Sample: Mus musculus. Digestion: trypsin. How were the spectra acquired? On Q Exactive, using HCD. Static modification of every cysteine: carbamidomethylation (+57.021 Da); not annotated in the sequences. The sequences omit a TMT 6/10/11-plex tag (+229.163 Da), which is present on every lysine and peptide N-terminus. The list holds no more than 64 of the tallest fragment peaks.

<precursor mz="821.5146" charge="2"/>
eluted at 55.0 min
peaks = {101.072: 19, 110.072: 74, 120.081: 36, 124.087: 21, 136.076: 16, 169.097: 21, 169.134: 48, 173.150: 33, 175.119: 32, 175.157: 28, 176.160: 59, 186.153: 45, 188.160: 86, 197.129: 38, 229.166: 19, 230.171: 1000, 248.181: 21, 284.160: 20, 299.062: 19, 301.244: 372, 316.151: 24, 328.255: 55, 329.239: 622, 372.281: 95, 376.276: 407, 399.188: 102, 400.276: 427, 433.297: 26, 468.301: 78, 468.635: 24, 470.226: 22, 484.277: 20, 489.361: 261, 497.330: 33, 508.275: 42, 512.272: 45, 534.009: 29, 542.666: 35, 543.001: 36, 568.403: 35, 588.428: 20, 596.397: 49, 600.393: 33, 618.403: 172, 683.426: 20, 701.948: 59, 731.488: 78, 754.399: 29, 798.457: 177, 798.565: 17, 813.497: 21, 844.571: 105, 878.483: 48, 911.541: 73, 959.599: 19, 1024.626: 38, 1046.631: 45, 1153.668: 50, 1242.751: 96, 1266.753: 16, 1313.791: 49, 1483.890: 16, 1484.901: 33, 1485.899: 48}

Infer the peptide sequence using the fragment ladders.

The precursor ion (m/z 821.5146, charge 2+) has a neutral mass of 1641.015 Da.

y-ion ladder, read starting at the C-terminus, from H2O plus a proton (19.018):
y1 376.276: +357.258 = K(+229.16)
y2 489.361: +113.085 = L/I
y3 618.403: +129.042 = E
y4 731.488: +113.085 = L/I
y5 844.571: +113.083 = L/I
y6 959.599: +115.028 = D
y7 1046.631: +87.032 = S
y9 1242.751: +196.120 = a gap that may be P + V (this step gives no order)
y10 1313.791: +71.040 = A
Spacing between the final y ion and MH+: 328.23 = V with the terminal +229.16

The b ions, taken from the N-terminus, build up from a proton (1.007):
b1 329.239: +328.232 = V with the terminal +229.16
b2 400.276: +71.037 = A
b3 497.330: +97.054 = P
b4 596.397: +99.067 = V
b5 683.426: +87.029 = S
b6 798.457: +115.031 = D
b7 911.541: +113.084 = L/I
b8 1024.626: +113.085 = L/I
b9 1153.668: +129.042 = E
b10 1266.753: +113.085 = L/I
Step from the last b ion to MH+ less water: 357.26 = K(+229.16)

Result: VAPVSDIIEIK, 1641.012 Da (calculated). The mass differences alone cannot distinguish L from I.

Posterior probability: 99%
Annotation:
169.10	AP internal
169.13	PV-CO internal
197.13	PV internal
230.17	intact tag
284.16	PVS internal
301.24	a1
316.15	SDI internal
329.24	b1
372.28	a2
376.28	y1
399.19	PVSD internal
400.28	b2
489.36	y2
497.33	b3
512.27	PVSDI internal
568.40	a4
596.40	b4
600.39	y3-H2O
618.40	y3
683.43	b5
731.49	y4
798.46	b6
844.57	y5
911.54	b7
959.60	y6
1024.63	b8
1046.63	y7
1153.67	b9
1242.75	y9
1266.75	b10
1313.79	y10